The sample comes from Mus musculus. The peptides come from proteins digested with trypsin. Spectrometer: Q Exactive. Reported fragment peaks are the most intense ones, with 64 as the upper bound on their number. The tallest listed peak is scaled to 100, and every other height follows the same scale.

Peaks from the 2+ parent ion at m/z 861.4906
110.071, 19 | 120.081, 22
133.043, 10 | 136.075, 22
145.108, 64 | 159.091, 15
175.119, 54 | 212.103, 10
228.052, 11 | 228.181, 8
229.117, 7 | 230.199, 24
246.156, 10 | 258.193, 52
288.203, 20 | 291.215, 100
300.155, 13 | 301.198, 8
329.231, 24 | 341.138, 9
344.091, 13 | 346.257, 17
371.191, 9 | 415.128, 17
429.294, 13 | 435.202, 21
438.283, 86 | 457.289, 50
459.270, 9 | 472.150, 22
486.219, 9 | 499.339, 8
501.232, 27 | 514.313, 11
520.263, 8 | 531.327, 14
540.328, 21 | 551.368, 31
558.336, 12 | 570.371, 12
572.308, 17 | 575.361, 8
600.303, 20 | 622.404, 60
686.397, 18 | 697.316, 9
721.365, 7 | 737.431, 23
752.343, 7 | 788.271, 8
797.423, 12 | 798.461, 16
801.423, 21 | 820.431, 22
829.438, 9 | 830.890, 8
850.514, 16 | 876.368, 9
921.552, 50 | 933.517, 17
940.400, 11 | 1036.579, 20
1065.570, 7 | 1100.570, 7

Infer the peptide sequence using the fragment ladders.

From precursor m/z 861.4906 and charge 2+, the neutral mass comes to 1720.967 Da.

Reading the y ions from the C-terminus, with water plus a proton (19.018) as the start:
y1 291.215: +272.197 = K(+144.10)
y2 438.283: +147.068 = F
y3 551.368: +113.085 = L/I
y4 622.404: +71.036 = A
y5 737.431: +115.027 = D
y6 850.514: +113.083 = L/I
y7 921.552: +71.038 = A
y8 1036.579: +115.027 = maybe D
Taking the last y ion from MH+ leaves 685.39 = an open gap

b ladder from the N-terminus, baseline proton = 1.007:
b1 258.193: +257.186 = L/I with the terminal +144.10
b2 329.231: +71.038 = A
b3 457.289: +128.058 = Q
b4 558.336: +101.047 = T
b5 686.397: +128.061 = Q
b6 801.423: +115.026 = maybe D
b? 1100.570: +299.147 = a gap that fits L/I + W (order open)

Combined: (itraq4)-LAQTQ<115.026>ALDALFK(itraq4). These steps give only the mass of each gap. Leu and Ile weigh the same, so both are written L.

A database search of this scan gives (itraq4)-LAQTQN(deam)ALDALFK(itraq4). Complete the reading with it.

- N(deam): calculated 115.027, observed 115.026
The peptide's calculated mass is 1720.960 Da.

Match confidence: 99%
Peak labels: y1 at 291.215 | y2 at 438.283 | whole tag at 145.108 | y4 at 622.404 | b1 at 258.193 | b3 at 457.289 | y7 at 921.552 | y3 at 551.368 | b2 at 329.231 | a1 at 230.199 | y5 at 737.431 | imm F at 120.081 | b4-H2O at 540.328 | b6 at 801.423 | y8 at 1036.579 | b5 at 686.397 | y6 at 850.514 | a3 at 429.294 | int. N(deam)AL at 300.155 | b4 at 558.336 | int. ALDA at 371.191 | b9 at 1100.570 | int. LD at 229.117